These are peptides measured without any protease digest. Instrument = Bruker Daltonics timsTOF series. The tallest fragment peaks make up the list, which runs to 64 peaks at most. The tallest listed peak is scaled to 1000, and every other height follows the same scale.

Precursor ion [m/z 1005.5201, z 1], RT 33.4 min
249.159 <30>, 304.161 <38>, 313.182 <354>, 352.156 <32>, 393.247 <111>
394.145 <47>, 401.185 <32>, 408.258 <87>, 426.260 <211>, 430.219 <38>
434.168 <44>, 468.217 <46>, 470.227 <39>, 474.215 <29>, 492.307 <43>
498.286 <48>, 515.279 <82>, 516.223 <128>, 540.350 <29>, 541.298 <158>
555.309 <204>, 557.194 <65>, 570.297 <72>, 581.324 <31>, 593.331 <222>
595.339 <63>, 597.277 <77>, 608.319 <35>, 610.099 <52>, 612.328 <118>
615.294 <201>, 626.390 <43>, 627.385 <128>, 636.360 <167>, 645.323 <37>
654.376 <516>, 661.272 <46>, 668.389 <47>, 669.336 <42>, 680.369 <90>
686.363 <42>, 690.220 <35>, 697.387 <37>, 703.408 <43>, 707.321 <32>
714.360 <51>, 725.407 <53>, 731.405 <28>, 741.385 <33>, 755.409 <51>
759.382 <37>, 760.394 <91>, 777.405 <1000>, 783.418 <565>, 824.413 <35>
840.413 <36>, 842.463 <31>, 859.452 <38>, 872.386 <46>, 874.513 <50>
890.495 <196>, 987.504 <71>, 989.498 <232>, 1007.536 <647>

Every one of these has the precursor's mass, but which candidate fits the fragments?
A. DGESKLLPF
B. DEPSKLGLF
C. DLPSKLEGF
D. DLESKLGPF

C, i.e. DLPSKLEGF.

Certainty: 99%
What each peak is:
ion	m/z
internal PSK	313.18
y_3	352.16
b_5	541.30
internal PSKLE	555.31
y_5	593.33
internal PSKLEG	612.33
a_6	626.39
b_6-H2O	636.36
b_6	654.38
y_6	680.37
y_7-H2O	759.38
y_7-NH3	760.39
y_7	777.41
b_7	783.42
b_8	840.41
y_8	890.50
precursor-H2O	987.50